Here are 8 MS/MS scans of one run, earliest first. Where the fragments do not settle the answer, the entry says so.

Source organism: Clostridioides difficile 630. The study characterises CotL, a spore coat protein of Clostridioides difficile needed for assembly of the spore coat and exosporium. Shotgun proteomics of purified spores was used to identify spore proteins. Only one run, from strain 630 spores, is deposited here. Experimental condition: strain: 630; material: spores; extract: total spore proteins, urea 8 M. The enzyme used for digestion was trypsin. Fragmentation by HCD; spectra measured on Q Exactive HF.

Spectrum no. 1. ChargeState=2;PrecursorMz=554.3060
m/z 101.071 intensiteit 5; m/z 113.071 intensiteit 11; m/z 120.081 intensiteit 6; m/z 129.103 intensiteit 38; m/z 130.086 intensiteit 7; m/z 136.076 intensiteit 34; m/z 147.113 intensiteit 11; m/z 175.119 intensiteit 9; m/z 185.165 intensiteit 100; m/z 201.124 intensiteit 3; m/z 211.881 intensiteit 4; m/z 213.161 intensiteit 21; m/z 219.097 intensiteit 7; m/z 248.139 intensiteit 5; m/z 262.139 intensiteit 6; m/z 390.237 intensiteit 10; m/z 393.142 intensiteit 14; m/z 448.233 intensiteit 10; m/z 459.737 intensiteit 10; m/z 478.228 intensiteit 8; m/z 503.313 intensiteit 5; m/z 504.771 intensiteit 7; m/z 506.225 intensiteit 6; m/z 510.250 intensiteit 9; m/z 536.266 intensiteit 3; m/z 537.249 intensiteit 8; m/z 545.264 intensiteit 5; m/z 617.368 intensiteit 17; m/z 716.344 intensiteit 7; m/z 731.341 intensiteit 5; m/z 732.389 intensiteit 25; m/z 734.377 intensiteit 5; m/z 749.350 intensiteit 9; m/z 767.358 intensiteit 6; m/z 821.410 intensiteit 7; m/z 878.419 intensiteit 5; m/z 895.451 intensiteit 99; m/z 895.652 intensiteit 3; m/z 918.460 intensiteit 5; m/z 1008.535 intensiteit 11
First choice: VIYN[Deamidated]NLKDK (fairly high); or VIYNN[Deamidated]LKDK (very low)
These differ only in where the modification sits.
Protein: Succinate-semialdehyde dehydrogenase (NAD(P)+) (sucD, Q185L7) | Observed mass: 1106.597 Da | Residues whose order the peaks leave open: none
Peak identities, taking the likeliest candidate:
m/z 101.071 intensiteit 5 = unknown; m/z 113.071 intensiteit 11 = unknown; m/z 120.081 intensiteit 6 = unknown; m/z 129.103 intensiteit 38 = y1-H2O; m/z 130.086 intensiteit 7 = y1-NH3; m/z 136.076 intensiteit 34 = imm(Y); m/z 147.113 intensiteit 11 = y1; m/z 175.119 intensiteit 9 = unknown; m/z 185.165 intensiteit 100 = a2; m/z 201.124 intensiteit 3 = unknown; m/z 211.881 intensiteit 4 = unknown; m/z 213.161 intensiteit 21 = b2; m/z 219.097 intensiteit 7 = unknown; m/z 248.139 intensiteit 5 = unknown; m/z 262.139 intensiteit 6 = y2; m/z 390.237 intensiteit 10 = y3; m/z 393.142 intensiteit 14 = internal-YN[Deamidated]N; m/z 448.233 intensiteit 10 = y7++; m/z 459.737 intensiteit 10 = unknown; m/z 478.228 intensiteit 8 = unknown; m/z 503.313 intensiteit 5 = y4; m/z 504.771 intensiteit 7 = y8++; m/z 506.225 intensiteit 6 = internal-IYN[Deamidated]N; m/z 510.250 intensiteit 9 = unknown; m/z 536.266 intensiteit 3 = unknown; m/z 537.249 intensiteit 8 = unknown; m/z 545.264 intensiteit 5 = unknown; m/z 617.368 intensiteit 17 = y5; m/z 716.344 intensiteit 7 = unknown; m/z 731.341 intensiteit 5 = unknown; m/z 732.389 intensiteit 25 = y6; m/z 734.377 intensiteit 5 = unknown; m/z 749.350 intensiteit 9 = unknown; m/z 767.358 intensiteit 6 = unknown; m/z 821.410 intensiteit 7 = unknown; m/z 878.419 intensiteit 5 = y7-NH3; m/z 895.451 intensiteit 99 = y7; m/z 895.652 intensiteit 3 = unknown; m/z 918.460 intensiteit 5 = unknown; m/z 1008.535 intensiteit 11 = y8

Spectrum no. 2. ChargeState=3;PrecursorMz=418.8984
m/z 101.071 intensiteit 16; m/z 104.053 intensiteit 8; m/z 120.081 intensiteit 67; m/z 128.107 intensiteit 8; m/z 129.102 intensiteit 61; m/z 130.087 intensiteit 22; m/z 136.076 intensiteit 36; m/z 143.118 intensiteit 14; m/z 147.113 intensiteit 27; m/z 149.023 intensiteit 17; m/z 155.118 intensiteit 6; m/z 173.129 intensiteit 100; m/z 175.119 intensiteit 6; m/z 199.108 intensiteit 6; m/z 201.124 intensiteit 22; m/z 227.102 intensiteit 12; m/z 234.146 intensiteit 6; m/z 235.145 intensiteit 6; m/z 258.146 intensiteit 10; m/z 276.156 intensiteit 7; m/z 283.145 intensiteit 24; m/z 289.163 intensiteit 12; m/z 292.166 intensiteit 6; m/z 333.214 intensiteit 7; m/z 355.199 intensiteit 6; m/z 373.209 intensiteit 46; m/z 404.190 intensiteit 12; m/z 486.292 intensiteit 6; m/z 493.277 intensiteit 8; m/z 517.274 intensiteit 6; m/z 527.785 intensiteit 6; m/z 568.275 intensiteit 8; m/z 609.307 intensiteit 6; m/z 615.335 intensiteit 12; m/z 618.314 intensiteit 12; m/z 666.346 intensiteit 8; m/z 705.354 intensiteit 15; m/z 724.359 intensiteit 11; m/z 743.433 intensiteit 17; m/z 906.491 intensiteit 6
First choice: TVFYKEIPEK picked at isotope +1 (high)
Protein: Peptidase, M24 family (CD630_26130, Q182U6) | Observed mass: 1253.673 Da (M+1 peak) | Residues whose order the peaks leave open: T1-V2
Peak identities:
m/z 101.071 intensiteit 16 = unknown; m/z 104.053 intensiteit 8 = unknown; m/z 120.081 intensiteit 67 = imm(F); m/z 128.107 intensiteit 8 = unknown; m/z 129.102 intensiteit 61 = y1-H2O; m/z 130.087 intensiteit 22 = y1-NH3; m/z 136.076 intensiteit 36 = imm(Y); m/z 143.118 intensiteit 14 = unknown; m/z 147.113 intensiteit 27 = y1; m/z 149.023 intensiteit 17 = unknown; m/z 155.118 intensiteit 6 = unknown; m/z 173.129 intensiteit 100 = a2; m/z 175.119 intensiteit 6 = unknown; m/z 199.108 intensiteit 6 = internal-PE-CO; m/z 201.124 intensiteit 22 = b2; m/z 227.102 intensiteit 12 = internal-PE; m/z 234.146 intensiteit 6 = unknown; m/z 235.145 intensiteit 6 = unknown; m/z 258.146 intensiteit 10 = y2-H2O; m/z 276.156 intensiteit 7 = y2; m/z 283.145 intensiteit 24 = unknown; m/z 289.163 intensiteit 12 = unknown; m/z 292.166 intensiteit 6 = internal-YK; m/z 333.214 intensiteit 7 = unknown; m/z 355.199 intensiteit 6 = y3-H2O; m/z 373.209 intensiteit 46 = y3; m/z 404.190 intensiteit 12 = unknown; m/z 486.292 intensiteit 6 = y4; m/z 493.277 intensiteit 8 = unknown; m/z 517.274 intensiteit 6 = unknown; m/z 527.785 intensiteit 6 = unknown; m/z 568.275 intensiteit 8 = internal-FYKE; m/z 609.307 intensiteit 6 = unknown; m/z 615.335 intensiteit 12 = y5; m/z 618.314 intensiteit 12 = unknown; m/z 666.346 intensiteit 8 = unknown; m/z 705.354 intensiteit 15 = unknown; m/z 724.359 intensiteit 11 = unknown; m/z 743.433 intensiteit 17 = y6; m/z 906.491 intensiteit 6 = y7

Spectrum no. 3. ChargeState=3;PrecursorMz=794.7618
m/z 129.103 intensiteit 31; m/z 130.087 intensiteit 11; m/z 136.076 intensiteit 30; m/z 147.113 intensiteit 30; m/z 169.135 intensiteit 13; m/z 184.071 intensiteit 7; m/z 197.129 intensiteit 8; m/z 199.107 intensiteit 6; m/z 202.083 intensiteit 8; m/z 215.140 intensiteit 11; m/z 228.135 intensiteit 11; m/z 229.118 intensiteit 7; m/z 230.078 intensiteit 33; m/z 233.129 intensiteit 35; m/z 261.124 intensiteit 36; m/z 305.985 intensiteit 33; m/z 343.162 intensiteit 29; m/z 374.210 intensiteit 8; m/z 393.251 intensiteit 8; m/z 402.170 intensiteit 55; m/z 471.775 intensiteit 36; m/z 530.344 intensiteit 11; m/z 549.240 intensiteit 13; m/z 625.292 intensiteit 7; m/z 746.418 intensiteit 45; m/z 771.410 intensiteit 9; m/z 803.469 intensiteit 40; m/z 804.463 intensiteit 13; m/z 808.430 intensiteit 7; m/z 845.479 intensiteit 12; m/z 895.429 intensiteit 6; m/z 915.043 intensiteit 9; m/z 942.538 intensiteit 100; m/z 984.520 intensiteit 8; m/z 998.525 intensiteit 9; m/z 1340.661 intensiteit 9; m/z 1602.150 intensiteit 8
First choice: NDLNLDLKGLEDVPVTDINRK picked at isotope +1 (fairly high)
Protein: CBS domain-containing protein (CD630_13560, Q18BL8) | Observed mass: 2381.264 Da (M+1 peak) | Residues whose order the peaks leave open: N1-D2, N4-D12, T16-D17, I18-R20
Peak identities:
m/z 129.103 intensiteit 31 = y1-H2O; m/z 130.087 intensiteit 11 = y1-NH3; m/z 136.076 intensiteit 30 = unknown; m/z 147.113 intensiteit 30 = y1; m/z 169.135 intensiteit 13 = internal-VP-CO; m/z 184.071 intensiteit 7 = unknown; m/z 197.129 intensiteit 8 = internal-VP; m/z 199.107 intensiteit 6 = unknown; m/z 202.083 intensiteit 8 = a2; m/z 215.140 intensiteit 11 = unknown; m/z 228.135 intensiteit 11 = internal-LN; m/z 229.118 intensiteit 7 = internal-DL; m/z 230.078 intensiteit 33 = b2; m/z 233.129 intensiteit 35 = unknown; m/z 261.124 intensiteit 36 = unknown; m/z 305.985 intensiteit 33 = unknown; m/z 343.162 intensiteit 29 = b3; m/z 374.210 intensiteit 8 = unknown; m/z 393.251 intensiteit 8 = unknown; m/z 402.170 intensiteit 55 = unknown; m/z 471.775 intensiteit 36 = y8++; m/z 530.344 intensiteit 11 = y4; m/z 549.240 intensiteit 13 = unknown; m/z 625.292 intensiteit 7 = unknown; m/z 746.418 intensiteit 45 = y6; m/z 771.410 intensiteit 9 = unknown; m/z 803.469 intensiteit 40 = unknown; m/z 804.463 intensiteit 13 = unknown; m/z 808.430 intensiteit 7 = unknown; m/z 845.479 intensiteit 12 = y7; m/z 895.429 intensiteit 6 = unknown; m/z 915.043 intensiteit 9 = unknown; m/z 942.538 intensiteit 100 = y8; m/z 984.520 intensiteit 8 = unknown; m/z 998.525 intensiteit 9 = unknown; m/z 1340.661 intensiteit 9 = b12; m/z 1602.150 intensiteit 8 = unknown

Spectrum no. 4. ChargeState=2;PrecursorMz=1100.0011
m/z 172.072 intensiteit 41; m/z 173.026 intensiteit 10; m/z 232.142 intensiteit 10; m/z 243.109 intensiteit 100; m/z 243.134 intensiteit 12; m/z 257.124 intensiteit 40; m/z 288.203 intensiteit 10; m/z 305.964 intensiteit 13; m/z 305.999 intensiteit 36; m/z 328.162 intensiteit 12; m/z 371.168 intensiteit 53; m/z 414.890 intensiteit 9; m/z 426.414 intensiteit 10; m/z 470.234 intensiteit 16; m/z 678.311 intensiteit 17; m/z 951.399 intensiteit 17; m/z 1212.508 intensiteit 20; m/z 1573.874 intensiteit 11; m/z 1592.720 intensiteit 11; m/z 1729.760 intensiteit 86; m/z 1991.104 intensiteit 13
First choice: [Carbamyl]-AGAQVPFSSVNFGTDTSEEGR (low)
Observed mass: 2197.988 Da
Peak identities:
m/z 172.072 intensiteit 41 = b2; m/z 173.026 intensiteit 10 = unknown; m/z 232.142 intensiteit 10 = y2; m/z 243.109 intensiteit 100 = b3; m/z 243.134 intensiteit 12 = unknown; m/z 257.124 intensiteit 40 = internal-GAQ; m/z 288.203 intensiteit 10 = unknown; m/z 305.964 intensiteit 13 = unknown; m/z 305.999 intensiteit 36 = unknown; m/z 328.162 intensiteit 12 = unknown; m/z 371.168 intensiteit 53 = b4; m/z 414.890 intensiteit 9 = unknown; m/z 426.414 intensiteit 10 = unknown; m/z 470.234 intensiteit 16 = b5; m/z 678.311 intensiteit 17 = y6; m/z 951.399 intensiteit 17 = y9; m/z 1212.508 intensiteit 20 = y11; m/z 1573.874 intensiteit 11 = unknown; m/z 1592.720 intensiteit 11 = unknown; m/z 1729.760 intensiteit 86 = y16; m/z 1991.104 intensiteit 13 = unknown

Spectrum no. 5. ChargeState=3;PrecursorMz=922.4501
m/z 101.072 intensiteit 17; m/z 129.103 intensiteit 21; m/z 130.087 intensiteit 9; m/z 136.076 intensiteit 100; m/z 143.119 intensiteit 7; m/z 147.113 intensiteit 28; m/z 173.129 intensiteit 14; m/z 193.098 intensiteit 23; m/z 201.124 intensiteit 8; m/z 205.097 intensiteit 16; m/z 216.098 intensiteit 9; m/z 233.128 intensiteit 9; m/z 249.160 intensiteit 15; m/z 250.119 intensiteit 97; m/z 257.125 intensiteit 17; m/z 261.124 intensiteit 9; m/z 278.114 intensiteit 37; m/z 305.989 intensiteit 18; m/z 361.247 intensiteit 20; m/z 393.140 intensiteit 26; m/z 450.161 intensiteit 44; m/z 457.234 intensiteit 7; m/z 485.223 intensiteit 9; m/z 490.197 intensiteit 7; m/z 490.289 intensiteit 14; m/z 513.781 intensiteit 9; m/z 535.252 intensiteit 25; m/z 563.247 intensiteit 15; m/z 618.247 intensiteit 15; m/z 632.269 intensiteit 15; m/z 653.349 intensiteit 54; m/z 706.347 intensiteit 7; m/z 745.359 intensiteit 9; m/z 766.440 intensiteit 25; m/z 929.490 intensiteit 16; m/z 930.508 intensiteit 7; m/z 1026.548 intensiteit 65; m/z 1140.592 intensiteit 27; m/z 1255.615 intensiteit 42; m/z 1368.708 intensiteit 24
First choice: [Carbamidomethyl]-GYDGISIQQTNYIDNPYIYETLK (medium)
Observed mass: 2764.328 Da
Peak identities:
m/z 101.072 intensiteit 17 = imm(Q); m/z 129.103 intensiteit 21 = y1-H2O; m/z 130.087 intensiteit 9 = y1-NH3; m/z 136.076 intensiteit 100 = imm(Y); m/z 143.119 intensiteit 7 = unknown; m/z 147.113 intensiteit 28 = y1; m/z 173.129 intensiteit 14 = internal-IS-CO; m/z 193.098 intensiteit 23 = unknown; m/z 201.124 intensiteit 8 = internal-IS; m/z 205.097 intensiteit 16 = unknown; m/z 216.098 intensiteit 9 = internal-TN; m/z 233.128 intensiteit 9 = internal-PY-CO; m/z 249.160 intensiteit 15 = unknown; m/z 250.119 intensiteit 97 = a2; m/z 257.125 intensiteit 17 = internal-QQ; m/z 261.124 intensiteit 9 = internal-PY; m/z 278.114 intensiteit 37 = b2; m/z 305.989 intensiteit 18 = unknown; m/z 361.247 intensiteit 20 = y3; m/z 393.140 intensiteit 26 = b3; m/z 450.161 intensiteit 44 = b4; m/z 457.234 intensiteit 7 = unknown; m/z 485.223 intensiteit 9 = unknown; m/z 490.197 intensiteit 7 = internal-DNPY; m/z 490.289 intensiteit 14 = y4; m/z 513.781 intensiteit 9 = y8++; m/z 535.252 intensiteit 25 = a5; m/z 563.247 intensiteit 15 = b5; m/z 618.247 intensiteit 15 = unknown; m/z 632.269 intensiteit 15 = b6-H2O; m/z 653.349 intensiteit 54 = y5; m/z 706.347 intensiteit 7 = unknown; m/z 745.359 intensiteit 9 = b7-H2O; m/z 766.440 intensiteit 25 = y6; m/z 929.490 intensiteit 16 = y7; m/z 930.508 intensiteit 7 = unknown; m/z 1026.548 intensiteit 65 = y8; m/z 1140.592 intensiteit 27 = y9; m/z 1255.615 intensiteit 42 = y10; m/z 1368.708 intensiteit 24 = y11

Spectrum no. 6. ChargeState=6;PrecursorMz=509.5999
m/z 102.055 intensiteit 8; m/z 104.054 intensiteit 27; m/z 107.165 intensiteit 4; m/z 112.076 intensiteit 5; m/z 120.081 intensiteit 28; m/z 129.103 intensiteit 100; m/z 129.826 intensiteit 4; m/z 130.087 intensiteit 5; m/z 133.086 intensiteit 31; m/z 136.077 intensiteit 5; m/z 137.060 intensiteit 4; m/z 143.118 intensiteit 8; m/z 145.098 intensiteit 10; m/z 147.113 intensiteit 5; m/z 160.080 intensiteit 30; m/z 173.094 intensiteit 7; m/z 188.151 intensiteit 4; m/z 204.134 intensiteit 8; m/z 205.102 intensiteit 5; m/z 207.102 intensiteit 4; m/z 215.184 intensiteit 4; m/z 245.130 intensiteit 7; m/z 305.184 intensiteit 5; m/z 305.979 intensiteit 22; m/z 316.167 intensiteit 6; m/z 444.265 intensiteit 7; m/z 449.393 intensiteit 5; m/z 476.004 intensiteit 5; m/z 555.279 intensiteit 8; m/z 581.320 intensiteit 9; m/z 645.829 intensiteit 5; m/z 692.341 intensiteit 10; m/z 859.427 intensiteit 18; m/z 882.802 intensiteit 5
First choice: MTAVKPFAVNFKPSNEEIDKLHSYTGK picked at isotope +1 (fairly high)
Protein: Oxidoreductase (CD630_16230, Q186H7) | Observed mass: 3051.556 Da (M+1 peak) | Residues whose order the peaks leave open: M1-K12, P13-E16, I18-L21, S23-Y24
Peak identities:
m/z 102.055 intensiteit 8 = imm(E); m/z 104.054 intensiteit 27 = imm(M); m/z 107.165 intensiteit 4 = unknown; m/z 112.076 intensiteit 5 = unknown; m/z 120.081 intensiteit 28 = imm(F); m/z 129.103 intensiteit 100 = y1-H2O; m/z 129.826 intensiteit 4 = unknown; m/z 130.087 intensiteit 5 = y1-NH3; m/z 133.086 intensiteit 31 = unknown; m/z 136.077 intensiteit 5 = imm(Y); m/z 137.060 intensiteit 4 = unknown; m/z 143.118 intensiteit 8 = unknown; m/z 145.098 intensiteit 10 = unknown; m/z 147.113 intensiteit 5 = y1; m/z 160.080 intensiteit 30 = unknown; m/z 173.094 intensiteit 7 = unknown; m/z 188.151 intensiteit 4 = unknown; m/z 204.134 intensiteit 8 = y2; m/z 205.102 intensiteit 5 = a2; m/z 207.102 intensiteit 4 = unknown; m/z 215.184 intensiteit 4 = unknown; m/z 245.130 intensiteit 7 = unknown; m/z 305.184 intensiteit 5 = y3; m/z 305.979 intensiteit 22 = unknown; m/z 316.167 intensiteit 6 = internal-PFA; m/z 444.265 intensiteit 7 = internal-KPFA; m/z 449.393 intensiteit 5 = unknown; m/z 476.004 intensiteit 5 = unknown; m/z 555.279 intensiteit 8 = y5; m/z 581.320 intensiteit 9 = y10++; m/z 645.829 intensiteit 5 = y11++; m/z 692.341 intensiteit 10 = y6; m/z 859.427 intensiteit 18 = y15++; m/z 882.802 intensiteit 5 = unknown

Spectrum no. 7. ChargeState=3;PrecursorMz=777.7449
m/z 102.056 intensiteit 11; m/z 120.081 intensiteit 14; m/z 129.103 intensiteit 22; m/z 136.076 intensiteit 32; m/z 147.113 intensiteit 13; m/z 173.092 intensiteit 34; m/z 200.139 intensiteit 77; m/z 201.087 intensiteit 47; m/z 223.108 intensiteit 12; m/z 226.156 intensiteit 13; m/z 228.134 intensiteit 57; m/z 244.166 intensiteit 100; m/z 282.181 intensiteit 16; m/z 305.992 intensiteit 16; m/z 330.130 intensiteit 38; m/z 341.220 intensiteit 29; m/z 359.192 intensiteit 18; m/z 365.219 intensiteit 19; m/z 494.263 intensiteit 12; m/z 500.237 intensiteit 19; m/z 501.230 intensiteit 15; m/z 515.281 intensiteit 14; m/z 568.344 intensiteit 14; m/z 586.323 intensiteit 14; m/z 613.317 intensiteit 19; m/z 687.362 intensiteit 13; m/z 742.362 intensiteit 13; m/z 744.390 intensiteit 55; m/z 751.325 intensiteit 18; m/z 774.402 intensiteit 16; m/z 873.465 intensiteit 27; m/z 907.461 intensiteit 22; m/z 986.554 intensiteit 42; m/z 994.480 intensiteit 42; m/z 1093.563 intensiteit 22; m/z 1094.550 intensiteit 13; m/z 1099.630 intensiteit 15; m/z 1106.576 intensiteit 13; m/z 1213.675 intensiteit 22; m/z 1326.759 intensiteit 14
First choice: AEELGIEPLATIVSYGTAGVDPK picked at isotope +1 (high)
Protein: Acetyl-CoA acetyltransferase (thlA, Q18AR0) | Observed mass: 2330.213 Da (M+1 peak) | Residues whose order the peaks leave open: A1-E2, L4-G5, P8-I12, G19-V20
Peak identities:
m/z 102.056 intensiteit 11 = imm(E); m/z 120.081 intensiteit 14 = unknown; m/z 129.103 intensiteit 22 = y1-H2O; m/z 136.076 intensiteit 32 = imm(Y); m/z 147.113 intensiteit 13 = y1; m/z 173.092 intensiteit 34 = a2; m/z 200.139 intensiteit 77 = unknown; m/z 201.087 intensiteit 47 = b2; m/z 223.108 intensiteit 12 = unknown; m/z 226.156 intensiteit 13 = y2-H2O; m/z 228.134 intensiteit 57 = internal-AGV; m/z 244.166 intensiteit 100 = y2; m/z 282.181 intensiteit 16 = internal-PLA; m/z 305.992 intensiteit 16 = unknown; m/z 330.130 intensiteit 38 = b3; m/z 341.220 intensiteit 29 = unknown; m/z 359.192 intensiteit 18 = y3; m/z 365.219 intensiteit 19 = unknown; m/z 494.263 intensiteit 12 = unknown; m/z 500.237 intensiteit 19 = b5; m/z 501.230 intensiteit 15 = unknown; m/z 515.281 intensiteit 14 = y5; m/z 568.344 intensiteit 14 = unknown; m/z 586.323 intensiteit 14 = y6; m/z 613.317 intensiteit 19 = b6; m/z 687.362 intensiteit 13 = y7; m/z 742.362 intensiteit 13 = b7; m/z 744.390 intensiteit 55 = y8; m/z 751.325 intensiteit 18 = unknown; m/z 774.402 intensiteit 16 = unknown; m/z 873.465 intensiteit 27 = unknown; m/z 907.461 intensiteit 22 = y9; m/z 986.554 intensiteit 42 = unknown; m/z 994.480 intensiteit 42 = y10; m/z 1093.563 intensiteit 22 = y11; m/z 1094.550 intensiteit 13 = unknown; m/z 1099.630 intensiteit 15 = unknown; m/z 1106.576 intensiteit 13 = b11-H2O; m/z 1213.675 intensiteit 22 = unknown; m/z 1326.759 intensiteit 14 = unknown

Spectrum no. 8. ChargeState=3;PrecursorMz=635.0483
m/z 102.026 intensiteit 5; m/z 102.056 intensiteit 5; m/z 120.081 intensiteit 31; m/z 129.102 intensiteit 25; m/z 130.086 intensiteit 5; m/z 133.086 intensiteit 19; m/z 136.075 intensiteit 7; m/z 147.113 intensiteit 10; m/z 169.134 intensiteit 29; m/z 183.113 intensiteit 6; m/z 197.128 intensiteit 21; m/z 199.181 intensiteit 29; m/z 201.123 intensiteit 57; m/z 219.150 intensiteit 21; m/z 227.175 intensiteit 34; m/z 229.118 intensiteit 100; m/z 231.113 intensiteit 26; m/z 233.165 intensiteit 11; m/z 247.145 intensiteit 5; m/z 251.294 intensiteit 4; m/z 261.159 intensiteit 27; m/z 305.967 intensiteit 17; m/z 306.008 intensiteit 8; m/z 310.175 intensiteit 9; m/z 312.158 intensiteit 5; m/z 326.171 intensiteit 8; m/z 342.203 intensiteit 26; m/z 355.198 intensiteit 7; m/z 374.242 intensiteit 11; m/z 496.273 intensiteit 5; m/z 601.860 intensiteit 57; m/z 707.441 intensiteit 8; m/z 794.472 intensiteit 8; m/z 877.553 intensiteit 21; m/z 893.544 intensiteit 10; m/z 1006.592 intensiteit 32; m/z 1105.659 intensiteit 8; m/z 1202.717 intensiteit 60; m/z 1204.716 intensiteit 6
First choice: VEILFVPVEGLK[Carbamidomethyl]LVYK (medium)
Observed mass: 1902.123 Da
Peak identities:
m/z 102.026 intensiteit 5 = unknown; m/z 102.056 intensiteit 5 = imm(E); m/z 120.081 intensiteit 31 = imm(F); m/z 129.102 intensiteit 25 = y1-H2O; m/z 130.086 intensiteit 5 = y1-NH3; m/z 133.086 intensiteit 19 = unknown; m/z 136.075 intensiteit 7 = imm(Y); m/z 147.113 intensiteit 10 = y1; m/z 169.134 intensiteit 29 = internal-VP-CO; m/z 183.113 intensiteit 6 = unknown; m/z 197.128 intensiteit 21 = internal-VP; m/z 199.181 intensiteit 29 = internal-IL-CO; m/z 201.123 intensiteit 57 = a2; m/z 219.150 intensiteit 21 = internal-FV-CO; m/z 227.175 intensiteit 34 = internal-IL; m/z 229.118 intensiteit 100 = b2; m/z 231.113 intensiteit 26 = unknown; m/z 233.165 intensiteit 11 = internal-LF-CO; m/z 247.145 intensiteit 5 = internal-FV; m/z 251.294 intensiteit 4 = unknown; m/z 261.159 intensiteit 27 = internal-LF; m/z 305.967 intensiteit 17 = unknown; m/z 306.008 intensiteit 8 = unknown; m/z 310.175 intensiteit 9 = y2; m/z 312.158 intensiteit 5 = unknown; m/z 326.171 intensiteit 8 = internal-PVE; m/z 342.203 intensiteit 26 = b3; m/z 355.198 intensiteit 7 = unknown; m/z 374.242 intensiteit 11 = internal-ILF; m/z 496.273 intensiteit 5 = internal-PVEGL; m/z 601.860 intensiteit 57 = y10++; m/z 707.441 intensiteit 8 = y5; m/z 794.472 intensiteit 8 = unknown; m/z 877.553 intensiteit 21 = y7; m/z 893.544 intensiteit 10 = unknown; m/z 1006.592 intensiteit 32 = y8; m/z 1105.659 intensiteit 8 = y9; m/z 1202.717 intensiteit 60 = y10; m/z 1204.716 intensiteit 6 = unknown